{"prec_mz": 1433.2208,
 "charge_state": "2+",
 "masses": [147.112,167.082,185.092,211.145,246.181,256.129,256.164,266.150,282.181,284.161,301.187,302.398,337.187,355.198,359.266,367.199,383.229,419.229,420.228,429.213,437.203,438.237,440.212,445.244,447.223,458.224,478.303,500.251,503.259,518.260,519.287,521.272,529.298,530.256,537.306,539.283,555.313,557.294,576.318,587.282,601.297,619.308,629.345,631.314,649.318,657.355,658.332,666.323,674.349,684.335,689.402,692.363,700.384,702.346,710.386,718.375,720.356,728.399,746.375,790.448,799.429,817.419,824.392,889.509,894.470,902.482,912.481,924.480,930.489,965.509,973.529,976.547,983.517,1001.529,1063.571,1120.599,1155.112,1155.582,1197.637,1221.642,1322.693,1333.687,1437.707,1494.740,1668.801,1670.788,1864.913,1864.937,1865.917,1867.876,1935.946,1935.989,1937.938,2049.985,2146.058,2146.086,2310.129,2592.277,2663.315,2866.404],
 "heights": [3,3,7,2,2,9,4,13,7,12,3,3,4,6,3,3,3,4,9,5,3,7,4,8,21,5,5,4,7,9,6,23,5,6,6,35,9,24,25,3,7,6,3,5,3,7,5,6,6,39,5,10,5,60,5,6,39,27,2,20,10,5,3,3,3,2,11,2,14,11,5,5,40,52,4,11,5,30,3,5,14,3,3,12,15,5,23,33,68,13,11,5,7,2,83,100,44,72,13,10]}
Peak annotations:
147.112: y1 +K
246.181: y2 +V
359.266: y3 +L
519.287: y4 +C[Carbamidomethyl]
576.318: y5 +G
689.402: y6 +L
790.448: y7 +T
889.509: y8 +V
976.547: y9 +S
1063.571: y10 +S
1120.599: y11 +G
1221.642: y12 +T
1322.693: y13 +T
1437.707: y14 +D
1494.740: y15 +G
1668.801: y16 +C[Propionamide]
1864.913: y18 +PV
1935.946: y19 +A
2146.086: y21 +PL
2592.277: y25
2663.315: y26 +A
458.224: b5
557.294: b6 +V
720.356: b7 +Y
817.419: b8 +P
930.489: b9 +L
1001.529: b10 +A
1197.637: b12 +PV
185.092: b2-18
256.129: b3-18
440.212: b5-18
539.283: b6-18
702.346: b7-18
912.481: b9-18
983.517: b10-18
529.298: a6
692.363: a7
973.529: a10
211.145: internal PL
266.150: internal PSV-18
282.181: internal PLA
284.161: internal PSV
355.198: internal APSV
445.244: internal YPLA
447.223: internal PSVY
478.303: internal PLAPV
657.355: internal PSVYPL
Sequence: TTAPSVYPLAPVC[Propionamide]GDTTGSSVTLGC[Carbamidomethyl]LVK [90%]
Precursor mass error: -1.0 ppm
Cleavages seen: 24 of 27
Measured neutral mass: 2864.427 Da
Order not fixed by the main ion series: P4-S5, P11-V12

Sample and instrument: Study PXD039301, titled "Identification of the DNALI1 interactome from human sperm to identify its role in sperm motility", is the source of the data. The sample was prepared from Homo sapiens. Experimental condition: material: sperm; treatment: anti-DNALI1 immunoprecipitation; extract: immunoprecipitate, in-gel digest. Enzyme: trypsin. Instrument: Orbitrap Fusion. Fragment peaks have been charge-reduced to 1+ wherever their charge could be determined.